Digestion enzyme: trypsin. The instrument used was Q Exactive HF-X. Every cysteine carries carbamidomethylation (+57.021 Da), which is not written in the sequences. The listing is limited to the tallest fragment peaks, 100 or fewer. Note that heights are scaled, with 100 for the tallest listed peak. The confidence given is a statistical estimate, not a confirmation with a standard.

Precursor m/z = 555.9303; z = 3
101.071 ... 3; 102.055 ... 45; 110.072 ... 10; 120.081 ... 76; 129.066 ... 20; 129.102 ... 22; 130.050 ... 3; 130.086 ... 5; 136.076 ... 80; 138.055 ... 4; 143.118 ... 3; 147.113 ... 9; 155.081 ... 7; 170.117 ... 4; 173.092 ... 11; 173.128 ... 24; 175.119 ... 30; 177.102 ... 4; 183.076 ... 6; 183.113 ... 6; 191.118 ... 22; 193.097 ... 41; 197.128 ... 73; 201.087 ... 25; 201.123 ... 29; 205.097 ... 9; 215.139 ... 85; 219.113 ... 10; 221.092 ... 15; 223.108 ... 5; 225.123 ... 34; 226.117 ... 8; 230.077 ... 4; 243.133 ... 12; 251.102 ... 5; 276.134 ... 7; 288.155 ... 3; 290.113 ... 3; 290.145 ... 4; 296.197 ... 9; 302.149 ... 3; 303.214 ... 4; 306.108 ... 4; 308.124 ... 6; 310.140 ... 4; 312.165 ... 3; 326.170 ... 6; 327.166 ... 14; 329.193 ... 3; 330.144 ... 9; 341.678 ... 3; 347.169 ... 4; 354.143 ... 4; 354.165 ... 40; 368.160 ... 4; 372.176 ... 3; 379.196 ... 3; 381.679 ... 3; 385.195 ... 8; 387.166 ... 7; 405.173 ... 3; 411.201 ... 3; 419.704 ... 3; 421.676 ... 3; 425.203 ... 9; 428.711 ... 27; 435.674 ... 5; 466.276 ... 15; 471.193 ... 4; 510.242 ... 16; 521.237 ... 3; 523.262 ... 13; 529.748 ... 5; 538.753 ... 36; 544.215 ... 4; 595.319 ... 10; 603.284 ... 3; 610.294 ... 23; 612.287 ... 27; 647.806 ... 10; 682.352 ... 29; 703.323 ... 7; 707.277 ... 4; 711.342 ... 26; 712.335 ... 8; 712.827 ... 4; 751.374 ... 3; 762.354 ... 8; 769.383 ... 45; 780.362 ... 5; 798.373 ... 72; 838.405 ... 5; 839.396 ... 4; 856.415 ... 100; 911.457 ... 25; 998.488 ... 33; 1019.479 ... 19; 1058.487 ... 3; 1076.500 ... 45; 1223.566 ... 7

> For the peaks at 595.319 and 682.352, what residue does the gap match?
The gap amounts to 87.033; the matching residue is serine (S) at residue mass 87.032.

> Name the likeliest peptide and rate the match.
1) EIEAFGYSSSEYKR (99%)

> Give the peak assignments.
ion	m/z
a1	102.055
immonium F	120.081
immonium Y	136.076
internal EA-CO	173.092
y1	175.119
internal FG-CO	177.102
internal EA-H2O	183.076
internal AF-CO	191.118
internal GY-CO	193.097
internal EA	201.087
internal FG	205.097
a2	215.139
internal AF	219.113
internal GY	221.092
internal YS-CO	223.108
b2-H2O	225.123
b2	243.133
internal YS	251.102
internal AFG	276.134
internal GYS-H2O	290.113
y2	303.214
internal GYS	308.124
y5++	341.678
b3-H2O	354.165
internal FGY	368.160
b3	372.176
y6++	385.195
internal EAFG	405.173
y7-H2O++	419.704
b4-H2O	425.203
y7++	428.711
y3	466.276
y8++	510.242
y9-H2O++	529.748
y9++	538.753
y4	595.319
y10-H2O++	603.284
y10++	612.287
y11++	647.806
y5	682.352
y12-H2O++	703.323
y6-H2O	751.374
y6	769.383
y7-H2O	838.405
y7-NH3	839.396
y7	856.415
y8	1019.479
y9-H2O	1058.487
y9	1076.500
y10	1223.566
Looks chimeric with: ISISTSGGSFR, 2+, precursor 556.29. Ions: b2 201.123, y5 523.262, y6 610.294, y7 711.342, y8 798.373, y9 911.457, y10 998.488